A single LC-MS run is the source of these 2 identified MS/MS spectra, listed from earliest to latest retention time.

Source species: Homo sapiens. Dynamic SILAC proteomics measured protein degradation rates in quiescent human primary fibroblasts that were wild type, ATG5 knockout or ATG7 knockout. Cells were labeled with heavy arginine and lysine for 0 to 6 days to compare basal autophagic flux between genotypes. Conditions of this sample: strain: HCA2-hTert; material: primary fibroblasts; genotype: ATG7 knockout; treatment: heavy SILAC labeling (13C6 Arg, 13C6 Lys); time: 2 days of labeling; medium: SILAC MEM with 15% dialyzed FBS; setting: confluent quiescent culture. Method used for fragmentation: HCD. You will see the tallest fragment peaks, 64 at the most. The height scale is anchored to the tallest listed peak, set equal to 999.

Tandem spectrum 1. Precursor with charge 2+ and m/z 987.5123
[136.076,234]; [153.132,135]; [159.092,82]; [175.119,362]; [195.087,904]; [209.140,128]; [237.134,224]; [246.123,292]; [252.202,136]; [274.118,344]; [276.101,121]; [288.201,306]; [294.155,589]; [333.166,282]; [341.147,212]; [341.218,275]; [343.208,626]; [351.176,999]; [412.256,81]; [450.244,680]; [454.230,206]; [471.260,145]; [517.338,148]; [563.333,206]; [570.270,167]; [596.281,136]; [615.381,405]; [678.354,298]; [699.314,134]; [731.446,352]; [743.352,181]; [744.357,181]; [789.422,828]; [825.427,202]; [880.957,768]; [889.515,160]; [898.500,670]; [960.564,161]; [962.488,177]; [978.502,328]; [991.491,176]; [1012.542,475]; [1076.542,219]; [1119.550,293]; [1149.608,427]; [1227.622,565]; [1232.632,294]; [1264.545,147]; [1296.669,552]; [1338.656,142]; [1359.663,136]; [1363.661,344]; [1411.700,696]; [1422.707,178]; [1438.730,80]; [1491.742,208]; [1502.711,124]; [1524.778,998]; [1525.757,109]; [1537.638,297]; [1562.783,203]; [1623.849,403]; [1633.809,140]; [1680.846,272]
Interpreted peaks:
- 175.119: y1+
- 209.140: VH-CO internal
- 237.134: VH internal
- 288.201: y2+
- 333.166: b3-H2O+
- 351.176: b3+
- 450.244: b4+
- 563.333: b5+
- 615.381: y5+
- 678.354: b6+
- 825.427: b7+
- 880.957: y15++
- 898.500: y8+
- 962.488: b8+
- 978.502: prec-H2O++
- 1012.542: y9+
- 1076.542: b9+
- 1149.608: y10+
- 1296.669: y11+
- 1359.663: b12+
- 1411.700: y12+
- 1524.778: y13+
- 1623.849: y14+
Candidates, best first:
- NVHVIDFHNPADVVEIR: almost certain, 99%
Formula: C88H136N26O26
Calculated mass: 1973.0119 Da
Precursor mass error: -0.9 ppm
Backbone bonds with an ion: 11 of 16
Protein: Peptidyl-prolyl cis-trans isomerase FKBP10 (FKBP10, Q96AY3)

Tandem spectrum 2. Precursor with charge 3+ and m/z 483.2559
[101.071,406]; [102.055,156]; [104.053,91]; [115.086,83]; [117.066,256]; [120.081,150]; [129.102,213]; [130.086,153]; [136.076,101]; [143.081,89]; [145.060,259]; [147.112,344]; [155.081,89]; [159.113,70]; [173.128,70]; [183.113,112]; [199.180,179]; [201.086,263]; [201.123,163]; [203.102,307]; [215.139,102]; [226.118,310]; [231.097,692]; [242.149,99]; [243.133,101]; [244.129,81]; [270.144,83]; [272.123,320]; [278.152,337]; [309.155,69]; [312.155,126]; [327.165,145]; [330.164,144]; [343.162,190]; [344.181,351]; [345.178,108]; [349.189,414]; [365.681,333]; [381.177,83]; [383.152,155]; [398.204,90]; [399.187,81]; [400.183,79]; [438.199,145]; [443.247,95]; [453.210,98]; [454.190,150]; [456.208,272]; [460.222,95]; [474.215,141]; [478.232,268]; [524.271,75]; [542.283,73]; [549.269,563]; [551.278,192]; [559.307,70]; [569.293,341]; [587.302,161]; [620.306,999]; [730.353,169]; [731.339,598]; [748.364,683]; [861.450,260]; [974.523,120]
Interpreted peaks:
- 101.071: immonium Q
- 102.055: immonium E
- 104.053: immonium M
- 115.086: AA-CO internal
- 117.066: a2+
- 129.102: y1-H2O+
- 130.086: y1-NH3+
- 143.081: AA internal
- 145.060: b2+
- 147.112: y1+
- 173.128: VT-CO internal
- 183.113: VT-H2O internal
- 201.086: AE internal
- 201.123: VT internal
- 203.102: TE-CO internal
- 215.139: EL-CO internal
- 226.118: b3-H2O+
- 231.097: TE internal
- 242.149: IQ internal
- 243.133: EL internal
- 244.129: b3+
- 272.123: AAE internal
- 278.152: y2+
- 312.155: VTE-H2O internal
- 327.165: b4-H2O+
- 330.164: VTE internal
- 343.162: AAEA internal
- 344.181: TEL internal
- 345.178: b4+
- 349.189: y3+
- 365.681: y7-H2O++
- 400.183: QAAE internal
- 443.247: VTEL internal
- 456.208: b5-H2O+
- 460.222: y4-H2O+
- 474.215: b5+
- 478.232: y4+
- 549.269: y5+
- 559.307: a6+
- 569.293: b6-H2O+
- 587.302: b6+
- 620.306: y6+
- 730.353: y7-H2O+
- 731.339: y7-NH3+
- 748.364: y7+
- 861.450: y8+
- 974.523: y9+
Candidates, best first:
- GSVTELIQAAEAMK: almost certain, 99%
Formula: C61H106N16O22S
Calculated mass: 1446.7388 Da
Precursor mass error: +4.9 ppm
Backbone bonds with an ion: 12 of 13
Protein: Talin-1 (TLN1, Q9Y490)